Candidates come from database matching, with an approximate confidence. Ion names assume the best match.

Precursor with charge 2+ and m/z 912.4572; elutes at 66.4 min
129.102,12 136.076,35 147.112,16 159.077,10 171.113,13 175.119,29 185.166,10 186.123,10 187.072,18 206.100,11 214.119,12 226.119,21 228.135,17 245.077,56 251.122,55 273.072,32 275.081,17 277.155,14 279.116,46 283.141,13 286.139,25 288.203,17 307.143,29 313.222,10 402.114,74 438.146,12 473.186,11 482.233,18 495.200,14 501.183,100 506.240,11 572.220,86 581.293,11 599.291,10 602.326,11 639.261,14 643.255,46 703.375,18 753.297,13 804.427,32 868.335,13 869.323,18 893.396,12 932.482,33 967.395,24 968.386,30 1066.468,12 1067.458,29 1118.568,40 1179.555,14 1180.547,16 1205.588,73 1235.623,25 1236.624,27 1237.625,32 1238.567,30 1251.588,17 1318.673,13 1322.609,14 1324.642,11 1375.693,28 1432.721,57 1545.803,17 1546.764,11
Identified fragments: y(1) (175.12) | y(2) (288.20) | y(5) (602.33) | y(6) (703.38) | y(7) (804.43) | y(8) (932.48) | y(9) (1118.57) | y(10) (1205.59) | y(11) (1318.67) | y(12) (1375.69) | y(13) (1432.72) | y(14) (1545.80) | b(2) (279.12) | b(5) (506.24) | a(2) (251.12) | int(IGG) (228.14)
Best hit: MFIGGLSWQTTQEGLR [80%]; alternatively MFIGGLSWQTTAENLR [10%]

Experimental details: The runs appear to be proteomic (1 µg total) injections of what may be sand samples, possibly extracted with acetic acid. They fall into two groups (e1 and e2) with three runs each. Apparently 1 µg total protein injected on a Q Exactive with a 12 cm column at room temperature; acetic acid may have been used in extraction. enzyme=trypsin. MS/MS fragmentation: HCD.